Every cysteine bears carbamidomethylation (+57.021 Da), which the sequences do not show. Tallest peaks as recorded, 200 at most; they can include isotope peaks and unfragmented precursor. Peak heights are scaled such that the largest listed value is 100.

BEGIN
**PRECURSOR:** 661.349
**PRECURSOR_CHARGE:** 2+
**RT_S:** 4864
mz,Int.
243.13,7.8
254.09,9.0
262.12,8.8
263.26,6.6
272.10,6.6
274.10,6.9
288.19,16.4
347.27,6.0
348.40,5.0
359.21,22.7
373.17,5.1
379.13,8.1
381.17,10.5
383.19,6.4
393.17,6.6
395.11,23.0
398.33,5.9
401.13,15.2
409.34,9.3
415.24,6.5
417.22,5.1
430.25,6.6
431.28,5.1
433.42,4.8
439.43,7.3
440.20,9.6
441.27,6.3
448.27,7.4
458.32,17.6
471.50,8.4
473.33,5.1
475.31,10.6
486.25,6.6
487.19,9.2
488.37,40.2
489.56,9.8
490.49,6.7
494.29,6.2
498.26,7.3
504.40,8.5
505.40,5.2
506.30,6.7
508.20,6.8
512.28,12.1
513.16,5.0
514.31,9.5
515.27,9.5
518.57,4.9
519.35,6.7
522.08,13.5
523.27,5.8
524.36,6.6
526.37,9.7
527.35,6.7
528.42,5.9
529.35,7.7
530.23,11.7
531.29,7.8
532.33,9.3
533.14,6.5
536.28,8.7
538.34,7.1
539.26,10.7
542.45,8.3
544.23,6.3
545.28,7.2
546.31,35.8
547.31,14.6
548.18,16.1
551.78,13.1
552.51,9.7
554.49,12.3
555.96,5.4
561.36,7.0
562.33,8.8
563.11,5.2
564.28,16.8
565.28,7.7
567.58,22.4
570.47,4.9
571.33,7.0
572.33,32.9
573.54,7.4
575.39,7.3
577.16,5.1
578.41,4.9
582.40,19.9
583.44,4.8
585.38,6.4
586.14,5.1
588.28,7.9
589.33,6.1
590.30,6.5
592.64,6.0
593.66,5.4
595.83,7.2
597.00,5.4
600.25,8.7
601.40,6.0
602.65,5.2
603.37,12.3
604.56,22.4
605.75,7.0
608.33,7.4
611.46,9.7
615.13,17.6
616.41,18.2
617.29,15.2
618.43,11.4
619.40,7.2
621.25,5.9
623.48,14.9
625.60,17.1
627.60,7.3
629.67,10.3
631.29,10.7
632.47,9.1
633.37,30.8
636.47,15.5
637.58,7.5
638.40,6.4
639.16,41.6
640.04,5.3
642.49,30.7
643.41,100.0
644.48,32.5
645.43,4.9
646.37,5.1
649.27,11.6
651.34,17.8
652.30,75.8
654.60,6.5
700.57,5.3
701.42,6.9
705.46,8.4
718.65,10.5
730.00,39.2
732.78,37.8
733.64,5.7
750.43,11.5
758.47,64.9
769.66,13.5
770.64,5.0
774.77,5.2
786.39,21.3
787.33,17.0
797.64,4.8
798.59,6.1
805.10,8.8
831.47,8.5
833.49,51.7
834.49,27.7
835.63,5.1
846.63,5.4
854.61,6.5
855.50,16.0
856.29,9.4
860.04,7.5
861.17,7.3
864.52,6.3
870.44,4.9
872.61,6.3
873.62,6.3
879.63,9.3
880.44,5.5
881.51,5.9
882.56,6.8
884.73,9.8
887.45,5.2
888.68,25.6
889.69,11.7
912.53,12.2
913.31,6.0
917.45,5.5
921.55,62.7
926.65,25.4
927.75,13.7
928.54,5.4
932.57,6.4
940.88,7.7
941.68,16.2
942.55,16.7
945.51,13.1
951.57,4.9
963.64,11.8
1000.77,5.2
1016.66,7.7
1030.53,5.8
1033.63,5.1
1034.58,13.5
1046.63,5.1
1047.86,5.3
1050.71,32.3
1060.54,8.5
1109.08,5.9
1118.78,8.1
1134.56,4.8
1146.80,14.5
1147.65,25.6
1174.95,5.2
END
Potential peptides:
1) ASIEYWNVALR (confidence 0.99)
PTMs: none; Calculated mass: 1320.6826 Da; Explained intensity: 21%; Taxon: Myxococcus xanthus
Peak assignments:
| m/z | ion |
|---|---|
| 652.30 | precursor-H2O 2+ |
| 758.47 | y6 |
| 921.55 | y7 |
| 546.31 | b5-H2O |
| 572.33 | y5 |
| 1050.71 | y8 |
| 1147.65 | b10 |
| 359.21 | y3 |
| 582.40 | y9 2+ |
| 458.32 | y4 |
| 564.28 | b5 |
| 288.19 | y2 |
| 401.13 | b4 |
| 547.31 | b5-H2O isotope |
| 1034.58 | b9 |
| 945.51 | b8-H2O |
| 750.43 | b6 |
| 565.28 | b5 isotope |
| 383.19 | b4-H2O |
| 864.52 | b7 |

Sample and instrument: Source species: Myxococcus xanthus DK 1622. Sample details: strain: DK1622; material: colony cells from interaction zone; medium: CTT agar (1.5%); pairing: wild type with wild type (non-boundary); genotype: wild type. The protein sample was treated with trypsin for digestion. Mass spectrometer LTQ Orbitrap Velos, fragmentation CID. Expect fragment mass errors of up to 0.5 m/z.